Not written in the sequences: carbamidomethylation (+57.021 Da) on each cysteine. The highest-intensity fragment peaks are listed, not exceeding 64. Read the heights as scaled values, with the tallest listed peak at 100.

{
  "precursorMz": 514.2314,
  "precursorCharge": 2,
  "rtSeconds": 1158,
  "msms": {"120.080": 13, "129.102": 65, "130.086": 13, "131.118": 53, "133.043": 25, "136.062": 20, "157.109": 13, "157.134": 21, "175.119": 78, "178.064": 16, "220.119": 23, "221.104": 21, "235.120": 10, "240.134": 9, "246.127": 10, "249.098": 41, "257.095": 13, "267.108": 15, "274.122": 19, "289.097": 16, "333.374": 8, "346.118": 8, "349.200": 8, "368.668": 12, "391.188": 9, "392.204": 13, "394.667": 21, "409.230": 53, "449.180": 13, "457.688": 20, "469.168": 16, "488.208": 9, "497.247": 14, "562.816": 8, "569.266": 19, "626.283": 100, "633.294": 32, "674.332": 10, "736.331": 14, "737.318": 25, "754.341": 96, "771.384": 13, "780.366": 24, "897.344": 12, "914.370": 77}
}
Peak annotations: y1+ +R = 175.119; y3+ +PH = 409.230; y4+ +C = 569.266; y5+ +G = 626.283; y6+ +Q = 754.341; y7+ +C = 914.370; y7++ = 457.688; b2+ +IC = 274.122; y1-H2O+ = 157.109; y3-NH3+ = 392.204; y6-NH3+ = 737.318; y7-NH3+ = 897.344; y7-NH3++ = 449.180; a2+ = 246.127; internal PH = 235.120; internal CQ = 289.097; internal CQG = 346.118; immonium C(cam) = 133.043
Best candidate: ICQGCPHR
Probability: 0.99
Other possibilities: none
Elemental formula: C40H66N16O12S2
Precursor error: -0.5 ppm
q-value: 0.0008
Order taken from the database: P6-H7

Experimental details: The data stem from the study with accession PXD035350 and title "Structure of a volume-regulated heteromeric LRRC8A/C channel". Species listed for the study: Homo sapiens and Mus musculus. Protein digestion was performed with trypsin. Instrument used: Orbitrap Exploris 480.